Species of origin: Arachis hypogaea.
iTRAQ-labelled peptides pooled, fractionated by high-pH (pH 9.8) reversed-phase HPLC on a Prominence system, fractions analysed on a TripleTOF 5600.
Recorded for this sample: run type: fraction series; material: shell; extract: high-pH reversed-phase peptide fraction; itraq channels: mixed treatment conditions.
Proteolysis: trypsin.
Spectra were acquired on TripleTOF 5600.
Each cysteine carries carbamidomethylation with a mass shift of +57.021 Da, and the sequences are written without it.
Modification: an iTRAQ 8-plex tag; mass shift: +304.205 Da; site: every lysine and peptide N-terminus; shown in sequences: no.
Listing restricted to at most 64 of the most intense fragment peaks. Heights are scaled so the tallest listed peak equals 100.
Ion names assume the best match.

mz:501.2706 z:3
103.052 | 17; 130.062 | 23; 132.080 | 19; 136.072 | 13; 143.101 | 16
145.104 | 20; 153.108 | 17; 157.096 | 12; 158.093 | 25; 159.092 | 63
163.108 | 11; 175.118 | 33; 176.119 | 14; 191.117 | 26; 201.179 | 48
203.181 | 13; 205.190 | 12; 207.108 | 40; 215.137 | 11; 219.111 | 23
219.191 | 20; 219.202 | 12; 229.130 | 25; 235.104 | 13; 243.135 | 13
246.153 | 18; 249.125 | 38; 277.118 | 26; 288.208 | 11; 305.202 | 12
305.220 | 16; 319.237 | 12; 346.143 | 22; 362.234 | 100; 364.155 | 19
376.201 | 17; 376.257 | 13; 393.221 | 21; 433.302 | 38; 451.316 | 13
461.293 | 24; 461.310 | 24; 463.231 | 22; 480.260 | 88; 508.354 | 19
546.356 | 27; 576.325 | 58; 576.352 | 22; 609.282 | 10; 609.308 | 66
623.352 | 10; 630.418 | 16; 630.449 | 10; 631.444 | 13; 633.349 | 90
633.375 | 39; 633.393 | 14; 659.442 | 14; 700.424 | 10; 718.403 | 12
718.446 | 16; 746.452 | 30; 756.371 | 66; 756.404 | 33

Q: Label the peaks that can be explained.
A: y1+ = 175.118; y2+ = 246.153; y3+ = 393.221; y4+ = 480.260; y5+ = 609.308; y6+ = 756.371; b1+ = 362.234; b2+ = 461.310; b3+ = 576.325; b4+ = 633.349; y1-NH3+ = 158.093; y2-NH3+ = 229.130; y3-NH3+ = 376.201; y4-NH3+ = 463.231; a2+ = 433.302; int FA-CO = 191.117; int FA = 219.111; int FE-CO = 249.125; int FE = 277.118

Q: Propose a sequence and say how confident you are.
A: GVDGLFESFAR
Est. probability: 99%

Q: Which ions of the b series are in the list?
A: b1, b2, b3 and b4.

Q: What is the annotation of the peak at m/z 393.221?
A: The ion observed at m/z 393.221 is y3+. It represents the last 3 residues (FAR), charge 1+.

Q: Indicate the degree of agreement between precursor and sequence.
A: The computed m/z is 501.2699; the error is therefore +1.3 ppm.

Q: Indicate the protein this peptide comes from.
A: tRNA-5-taurinomethyluridine 2-sulfurtransferase (Ahy_A02g009581, A0A445EHG4), residues 132 to 142; it is shared, with other genes numbering 1.